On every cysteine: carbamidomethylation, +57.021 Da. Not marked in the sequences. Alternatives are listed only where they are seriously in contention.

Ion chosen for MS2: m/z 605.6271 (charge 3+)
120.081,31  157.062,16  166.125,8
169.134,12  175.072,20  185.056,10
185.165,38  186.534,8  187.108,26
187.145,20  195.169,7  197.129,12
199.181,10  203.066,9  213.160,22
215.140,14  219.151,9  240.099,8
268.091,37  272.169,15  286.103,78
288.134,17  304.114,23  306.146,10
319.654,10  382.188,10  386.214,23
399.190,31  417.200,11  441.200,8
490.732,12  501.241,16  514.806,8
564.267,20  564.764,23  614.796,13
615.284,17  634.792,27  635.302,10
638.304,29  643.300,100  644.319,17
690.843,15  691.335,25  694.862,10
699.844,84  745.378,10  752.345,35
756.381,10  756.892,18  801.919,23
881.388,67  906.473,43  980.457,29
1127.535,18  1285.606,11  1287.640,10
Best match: DSTLLGTFVENHDNPR
Confidence: high
PTMs: none
Chemical formula: C77H119N23O28
Precursor mass error: -0.0 ppm
Share of listed intensity explained: 70%
Termini: one end was not made by the enzyme
Marked peaks: 120.081 immonium F | 175.072 a2 | 185.056 b2-H2O | 187.145 internal TL-CO | 197.129 internal TL-H2O | 203.066 b2 | 215.140 internal TL | 272.169 y2 | 286.103 b3-H2O | 288.134 internal GTF-H2O | 304.114 b3 | 306.146 internal GTF | 319.654 y5++ | 386.214 y3 | 399.190 b4-H2O | 417.200 b4 | 441.200 y7++ | 490.732 y8++ | 501.241 y4 | 564.267 y9++ | 564.764 y9++ isotope | 614.796 y10++ | 634.792 y11-NH3++ | 638.304 y5 | 643.300 y11++ | 690.843 y12-H2O++ | 691.335 y12-NH3++ | 699.844 y12++ | 752.345 y6 | 756.381 y13++ | 881.388 y7 | 980.457 y8 | 1127.535 y9 | 1285.606 y11

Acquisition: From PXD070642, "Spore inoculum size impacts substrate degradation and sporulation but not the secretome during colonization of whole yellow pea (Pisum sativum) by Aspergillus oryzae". The study covers Lathyrus oleraceus and Aspergillus oryzae RIB40. Experimental condition: material: aqueous extract of colonized pea; time: 7 days; medium: whole yellow pea (solid-state fermentation). Digestion protease: trypsin. The measurements were made on Orbitrap Exploris 480.